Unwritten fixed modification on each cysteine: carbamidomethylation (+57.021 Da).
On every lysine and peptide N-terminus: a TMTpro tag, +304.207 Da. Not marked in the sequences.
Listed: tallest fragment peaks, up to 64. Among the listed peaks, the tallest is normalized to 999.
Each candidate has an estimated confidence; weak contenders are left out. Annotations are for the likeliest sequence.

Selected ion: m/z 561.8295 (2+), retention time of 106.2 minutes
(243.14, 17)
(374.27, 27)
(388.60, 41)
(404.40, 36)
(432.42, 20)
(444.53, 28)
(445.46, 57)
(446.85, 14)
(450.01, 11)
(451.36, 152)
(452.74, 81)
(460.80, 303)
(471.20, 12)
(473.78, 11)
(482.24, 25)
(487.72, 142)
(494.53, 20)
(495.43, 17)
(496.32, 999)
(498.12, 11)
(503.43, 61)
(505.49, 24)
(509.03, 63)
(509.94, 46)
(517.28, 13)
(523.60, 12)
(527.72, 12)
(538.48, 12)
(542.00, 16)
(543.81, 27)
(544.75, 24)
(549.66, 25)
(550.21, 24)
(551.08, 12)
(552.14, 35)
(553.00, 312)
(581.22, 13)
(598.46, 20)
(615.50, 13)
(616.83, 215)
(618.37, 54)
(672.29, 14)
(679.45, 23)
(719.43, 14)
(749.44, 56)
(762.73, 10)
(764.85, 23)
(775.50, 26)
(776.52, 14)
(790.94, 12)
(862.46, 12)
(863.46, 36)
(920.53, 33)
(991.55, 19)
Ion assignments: 374.27 y4; 404.40 b1; 505.49 b2; 749.44 b4; 863.46 b5; 920.53 b6; 553.00 precursor-H2O^2+
First choice: VTLMNGAL (99%)
Modified residues: only the fixed ones
Theoretical neutral mass: 1121.6439 Da
Share of listed intensity explained: 16%
Source protein: Sodium- and chloride-dependent taurine transporter (Slc6a6, O35316)
Observed mass: 1121.644 Da
Termini: one end was not made by the enzyme

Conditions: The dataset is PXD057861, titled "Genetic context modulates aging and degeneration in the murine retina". The analysed material came from Mus musculus. Peptides were produced with trypsin as the protease. The spectra come from Orbitrap Eclipse, and fragmentation was by CID. Fragment tolerance: 0.5 m/z.